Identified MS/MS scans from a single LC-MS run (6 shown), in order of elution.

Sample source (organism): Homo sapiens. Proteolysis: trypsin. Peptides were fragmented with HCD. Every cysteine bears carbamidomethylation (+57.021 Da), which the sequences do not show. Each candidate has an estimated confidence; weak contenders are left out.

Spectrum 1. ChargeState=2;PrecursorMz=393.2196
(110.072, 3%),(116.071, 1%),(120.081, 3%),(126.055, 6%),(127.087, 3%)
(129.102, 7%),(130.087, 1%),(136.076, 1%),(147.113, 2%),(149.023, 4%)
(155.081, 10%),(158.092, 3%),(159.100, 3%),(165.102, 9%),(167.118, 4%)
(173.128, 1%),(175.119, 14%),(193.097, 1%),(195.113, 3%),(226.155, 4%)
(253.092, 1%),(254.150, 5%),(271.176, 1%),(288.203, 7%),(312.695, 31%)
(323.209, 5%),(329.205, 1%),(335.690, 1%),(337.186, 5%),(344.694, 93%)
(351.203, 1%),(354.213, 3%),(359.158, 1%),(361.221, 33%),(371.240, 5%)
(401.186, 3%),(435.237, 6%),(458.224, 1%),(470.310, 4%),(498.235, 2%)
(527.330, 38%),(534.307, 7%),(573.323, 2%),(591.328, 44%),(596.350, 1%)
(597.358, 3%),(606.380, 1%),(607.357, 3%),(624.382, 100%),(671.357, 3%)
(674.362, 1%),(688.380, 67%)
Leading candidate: PPGVM(+15.99)IR, probability 99%
Peak identities:
mz,ion
624.382,y6-CH4SO
344.694,y6++
688.380,y6
591.328,y5
527.330,y5-CH4SO
361.221,precursor-CH4SO++
312.695,y6-CH4SO++
175.119,y1
155.081,internal PG
534.307,y4
288.203,y2
435.237,y3
323.209,a4
371.240,y3-CH4SO
254.150,internal PGV
470.310,y4-CH4SO
167.118,a2
158.092,y1-NH3
195.113,b2
401.186,internal PGVM(+15.99)
127.087,internal PG-CO
671.357,y6-NH3
498.235,b5
271.176,y2-NH3
351.203,b4

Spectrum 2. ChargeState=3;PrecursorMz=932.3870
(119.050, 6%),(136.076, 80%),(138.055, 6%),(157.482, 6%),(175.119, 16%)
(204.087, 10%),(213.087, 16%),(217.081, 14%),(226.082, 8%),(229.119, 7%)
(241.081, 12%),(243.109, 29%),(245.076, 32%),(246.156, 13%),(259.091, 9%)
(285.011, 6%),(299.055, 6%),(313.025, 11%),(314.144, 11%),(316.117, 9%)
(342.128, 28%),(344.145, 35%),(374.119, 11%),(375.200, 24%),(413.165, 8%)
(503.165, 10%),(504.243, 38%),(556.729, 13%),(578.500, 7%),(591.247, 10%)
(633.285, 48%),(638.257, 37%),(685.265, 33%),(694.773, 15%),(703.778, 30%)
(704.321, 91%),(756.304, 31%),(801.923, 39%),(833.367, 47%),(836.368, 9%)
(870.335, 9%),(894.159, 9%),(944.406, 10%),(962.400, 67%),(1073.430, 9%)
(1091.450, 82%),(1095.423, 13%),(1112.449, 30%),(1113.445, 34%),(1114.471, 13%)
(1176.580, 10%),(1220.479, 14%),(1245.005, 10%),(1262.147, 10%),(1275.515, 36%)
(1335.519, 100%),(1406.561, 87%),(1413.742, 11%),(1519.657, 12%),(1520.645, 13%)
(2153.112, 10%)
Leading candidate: LDDPDEANQNYLADEEEEAEEEAR with an M+1 precursor, probability 90%
Peak identities:
mz,ion
1335.519,y11
704.321,y6
1406.561,y12
1091.450,y9
136.076,immonium Y
962.400,y8
633.285,y5
833.367,y7
504.243,y4
1275.515,b11
344.145,b3
1113.445,b10 M+1
685.265,b6
245.076,internal DE
756.304,b7
1112.449,b10
703.778,y12++
243.109,internal NQ
342.128,internal PDE
375.200,y3
175.119,y1
213.087,internal DP
694.773,y12-H2O++
1220.479,y10
217.081,internal DE-CO
246.156,y2
1095.423,b10-NH3
1519.657,y13
241.081,internal EE-H2O
374.119,internal DEE
314.144,internal ANQ
944.406,y8-H2O
503.165,internal DEEE
1073.430,y9-H2O
316.117,internal DEA
259.091,internal EE
413.165,internal PDEA
229.119,b2

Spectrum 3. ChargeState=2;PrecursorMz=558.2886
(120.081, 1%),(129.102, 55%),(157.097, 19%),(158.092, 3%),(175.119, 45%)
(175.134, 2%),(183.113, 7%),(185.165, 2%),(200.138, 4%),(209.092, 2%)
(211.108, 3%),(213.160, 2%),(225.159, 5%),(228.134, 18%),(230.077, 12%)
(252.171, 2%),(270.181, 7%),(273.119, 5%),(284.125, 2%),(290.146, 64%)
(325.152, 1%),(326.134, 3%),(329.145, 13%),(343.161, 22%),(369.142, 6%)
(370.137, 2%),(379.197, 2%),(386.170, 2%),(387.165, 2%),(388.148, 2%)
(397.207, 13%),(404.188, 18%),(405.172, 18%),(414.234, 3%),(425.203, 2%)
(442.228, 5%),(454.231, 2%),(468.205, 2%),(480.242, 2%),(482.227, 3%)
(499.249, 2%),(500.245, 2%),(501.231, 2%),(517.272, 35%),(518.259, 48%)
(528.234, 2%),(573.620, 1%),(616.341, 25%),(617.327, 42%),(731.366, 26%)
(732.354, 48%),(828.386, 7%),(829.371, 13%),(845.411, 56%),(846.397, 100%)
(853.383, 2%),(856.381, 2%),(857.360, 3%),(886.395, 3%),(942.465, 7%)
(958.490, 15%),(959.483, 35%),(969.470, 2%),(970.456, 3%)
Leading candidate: GVINDVIN(+0.98)DR, probability 99%
Peak identities:
mz,ion
846.397,y7
290.146,y2
129.102,a2
518.259,y4
732.354,y6
175.119,y1
617.327,y5
959.483,y8
343.161,internal IND
157.097,b2
228.134,internal IN
405.172,y3
829.371,y7-NH3
329.145,internal NDV
230.077,internal ND
828.386,y7-H2O
270.181,b3
942.465,y8-NH3
273.119,y2-NH3
442.228,internal VIND
200.138,internal IN-CO
158.092,y1-NH3
482.227,b5-NH3
185.165,internal VI-CO
480.242,y8++
387.165,y3-H2O
388.148,y3-NH3
252.171,b3-H2O
499.249,b5
500.245,y4-H2O
213.160,internal VI
501.231,y4-NH3

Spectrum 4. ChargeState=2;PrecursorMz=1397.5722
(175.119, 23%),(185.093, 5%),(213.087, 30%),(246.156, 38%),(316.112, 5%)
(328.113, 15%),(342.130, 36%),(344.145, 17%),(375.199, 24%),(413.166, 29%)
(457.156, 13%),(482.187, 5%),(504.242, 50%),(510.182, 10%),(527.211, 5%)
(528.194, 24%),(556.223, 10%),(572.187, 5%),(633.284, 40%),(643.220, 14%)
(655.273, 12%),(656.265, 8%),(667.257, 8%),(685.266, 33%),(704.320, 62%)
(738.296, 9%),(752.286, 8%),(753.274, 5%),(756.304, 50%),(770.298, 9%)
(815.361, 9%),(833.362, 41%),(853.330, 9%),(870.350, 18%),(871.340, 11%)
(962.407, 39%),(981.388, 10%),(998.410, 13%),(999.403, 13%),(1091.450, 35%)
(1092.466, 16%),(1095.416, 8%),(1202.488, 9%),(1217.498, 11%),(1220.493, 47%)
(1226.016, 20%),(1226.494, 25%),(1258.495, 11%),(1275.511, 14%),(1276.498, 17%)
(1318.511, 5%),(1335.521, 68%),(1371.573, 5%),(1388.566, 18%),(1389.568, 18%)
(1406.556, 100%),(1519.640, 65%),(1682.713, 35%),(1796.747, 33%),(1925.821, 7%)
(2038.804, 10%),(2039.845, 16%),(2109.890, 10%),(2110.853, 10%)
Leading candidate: LDDPDEANQNYLADEEEEAEEEAR, probability 99%
Peak identities:
mz,ion
1406.556,y12
1335.521,y11
1519.640,y13
704.320,y6
504.242,y4
756.304,b7
1220.493,y10
833.362,y7
633.284,y5
962.407,y8
246.156,y2
342.130,internal PDE
1682.713,y14
1091.450,y9
1796.747,y15
685.266,b6
213.087,internal DP
413.166,internal PDEA
375.199,y3
175.119,y1
1226.016,y21++
1388.566,precursor-H2O++
870.350,b8
344.145,b3
328.113,internal DDP
1275.511,b11
998.410,b9
457.156,internal DPDE
655.273,internal PDEANQ
1217.498,y21-NH3++
1258.495,b11-NH3
556.223,b5
981.388,b9-NH3
2109.890,y18
1202.488,y10-H2O
853.330,b8-NH3
815.361,y7-H2O
738.296,b7-H2O
667.257,b6-H2O
1095.416,b10-NH3
316.112,internal DEA
1371.573,b12-NH3
527.211,internal PDEAN
185.093,internal DP-CO

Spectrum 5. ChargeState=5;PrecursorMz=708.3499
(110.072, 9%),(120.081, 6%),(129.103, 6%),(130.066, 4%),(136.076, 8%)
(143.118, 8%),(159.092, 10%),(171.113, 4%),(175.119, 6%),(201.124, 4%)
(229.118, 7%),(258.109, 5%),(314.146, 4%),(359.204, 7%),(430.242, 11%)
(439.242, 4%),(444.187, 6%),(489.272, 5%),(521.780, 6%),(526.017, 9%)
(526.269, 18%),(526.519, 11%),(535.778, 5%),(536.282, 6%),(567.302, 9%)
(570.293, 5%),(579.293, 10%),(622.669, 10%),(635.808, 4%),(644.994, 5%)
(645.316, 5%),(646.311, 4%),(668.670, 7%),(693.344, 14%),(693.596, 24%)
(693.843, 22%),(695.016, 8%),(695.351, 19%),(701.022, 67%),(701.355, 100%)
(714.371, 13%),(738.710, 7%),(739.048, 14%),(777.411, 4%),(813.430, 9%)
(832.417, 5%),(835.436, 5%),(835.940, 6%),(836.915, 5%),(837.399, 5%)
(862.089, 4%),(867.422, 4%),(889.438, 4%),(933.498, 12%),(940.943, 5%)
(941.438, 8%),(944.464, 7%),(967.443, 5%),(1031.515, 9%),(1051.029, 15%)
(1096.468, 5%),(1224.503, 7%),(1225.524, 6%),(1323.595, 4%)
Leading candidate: LDSTSGGYWEQVIPAGGRPPAATGHSMVFHAPSR with an M+1 precursor, probability 90%
Peak identities:
mz,ion
701.355,y21+++ M+1
701.022,y21+++
1051.029,y21++
739.048,y22+++ M+1
714.371,y6
430.242,y4
159.092,immonium W
110.072,immonium H
1031.515,y9
813.430,y7
567.302,y5
136.076,immonium Y
668.670,y20+++
738.710,y22+++
359.204,y3
944.464,y8
1224.503,b11
229.118,b2
120.081,immonium F
175.119,y1
444.187,internal WEQ
644.994,y19+++
1096.468,b10
439.242,internal PAGGR
201.124,a2
1323.595,b12

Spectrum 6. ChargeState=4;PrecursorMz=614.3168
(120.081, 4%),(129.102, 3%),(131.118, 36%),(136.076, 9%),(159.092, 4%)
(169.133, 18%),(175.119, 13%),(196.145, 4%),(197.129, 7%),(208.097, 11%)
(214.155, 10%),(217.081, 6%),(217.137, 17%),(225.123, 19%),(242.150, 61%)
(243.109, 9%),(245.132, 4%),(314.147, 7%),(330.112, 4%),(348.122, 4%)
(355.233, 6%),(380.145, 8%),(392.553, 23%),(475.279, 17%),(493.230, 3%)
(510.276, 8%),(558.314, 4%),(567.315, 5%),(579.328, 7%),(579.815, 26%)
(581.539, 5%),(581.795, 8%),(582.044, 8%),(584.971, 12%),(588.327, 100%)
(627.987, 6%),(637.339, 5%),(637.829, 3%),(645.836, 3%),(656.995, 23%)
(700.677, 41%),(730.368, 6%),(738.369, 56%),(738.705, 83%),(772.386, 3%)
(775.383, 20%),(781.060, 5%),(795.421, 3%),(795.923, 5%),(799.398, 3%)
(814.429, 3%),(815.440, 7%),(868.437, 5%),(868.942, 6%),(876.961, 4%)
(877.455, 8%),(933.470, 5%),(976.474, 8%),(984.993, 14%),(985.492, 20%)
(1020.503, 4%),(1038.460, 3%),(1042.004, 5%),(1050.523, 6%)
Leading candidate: LQIMSEYLWDPERRMFLAR, probability 99%
Peak identities:
mz,ion
588.327,y9++
738.705,y17+++ M+1
242.150,b2
738.369,y17+++
700.677,y16+++
579.815,y9-NH3++
656.995,y15+++
392.553,y9+++
985.492,y15++ M+1
225.123,b2-NH3
475.279,y7++
217.137,internal IM-CO
984.993,y15++
175.119,y1
584.971,y13+++
214.155,a2
136.076,immonium Y
976.474,y15-NH3++
380.145,internal SEY
579.328,y9-H2O++
355.233,b3
868.942,y13-NH3++ M+1
730.368,y11-NH3++
217.081,internal SE
1050.523,y16++
627.987,y14+++
1042.004,y16-NH3++
781.060,y18+++
795.923,y12++ M+1
868.437,y13-NH3++
120.081,immonium F
159.092,immonium W
348.122,internal MSE
330.112,internal MSE-H2O
876.961,y13++
245.132,internal IM
645.836,y10++
493.230,internal SEYL
795.421,y12++